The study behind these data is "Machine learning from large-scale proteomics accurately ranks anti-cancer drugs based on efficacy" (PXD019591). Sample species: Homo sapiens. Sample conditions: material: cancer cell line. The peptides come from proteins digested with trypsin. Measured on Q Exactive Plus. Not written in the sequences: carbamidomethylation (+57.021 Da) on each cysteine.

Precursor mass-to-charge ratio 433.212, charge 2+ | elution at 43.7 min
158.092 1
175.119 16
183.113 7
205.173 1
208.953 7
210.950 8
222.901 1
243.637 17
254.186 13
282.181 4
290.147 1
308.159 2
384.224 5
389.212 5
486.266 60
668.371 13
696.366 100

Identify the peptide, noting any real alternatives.
* VS[+79.9663]LPVDR (99%)

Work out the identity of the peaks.
y1-NH3 (158.092) | y1 (175.119) | y4++ (243.637) | b3-H3PO4 (282.181) | y2 (290.147) | prec-H3PO4++ (384.224) | y3 (389.212) | y4 (486.266) | y6-H3PO4 (668.371)

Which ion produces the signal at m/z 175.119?
The identity of the m/z 175.119 peak is y1: the last residue (R), charge 1+.